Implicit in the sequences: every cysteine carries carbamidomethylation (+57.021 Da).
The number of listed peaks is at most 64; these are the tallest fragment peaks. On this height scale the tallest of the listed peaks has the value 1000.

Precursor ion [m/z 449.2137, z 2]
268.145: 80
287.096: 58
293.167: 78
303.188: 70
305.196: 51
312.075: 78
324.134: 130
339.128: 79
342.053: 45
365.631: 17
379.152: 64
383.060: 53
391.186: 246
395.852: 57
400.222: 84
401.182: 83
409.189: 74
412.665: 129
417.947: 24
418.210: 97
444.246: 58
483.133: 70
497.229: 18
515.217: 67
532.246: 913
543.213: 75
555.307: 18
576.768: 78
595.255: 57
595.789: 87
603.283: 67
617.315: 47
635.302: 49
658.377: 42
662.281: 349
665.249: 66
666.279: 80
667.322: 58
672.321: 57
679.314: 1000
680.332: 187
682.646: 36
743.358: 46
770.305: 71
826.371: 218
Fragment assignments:
418.210: y3 +DQR
532.246: y4 +N
679.314: y5 +F
826.371: y6 +F
595.255: b5
401.182: y3-NH3
515.217: y4-NH3
662.281: y5-NH3
409.189: internal-FFN
Interpretation: AFFNDQR - secure
PTMs: none; Molecular formula: C40H56N12O12; Calculated monoisotopic mass: 896.4141 Da; Share of listed intensity explained: 53%; Protein: Flagellar L-ring protein (flgH, P22606)

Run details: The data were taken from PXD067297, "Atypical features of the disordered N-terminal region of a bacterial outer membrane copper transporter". Sample from Caulobacter vibrioides NA1000. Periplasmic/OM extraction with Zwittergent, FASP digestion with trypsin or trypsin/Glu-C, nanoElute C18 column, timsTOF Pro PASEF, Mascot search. Experimental condition: strain: NA1000; medium: PYE. Peptides were generated by digestion with trypsin. The peptides were measured on timsTOF Pro.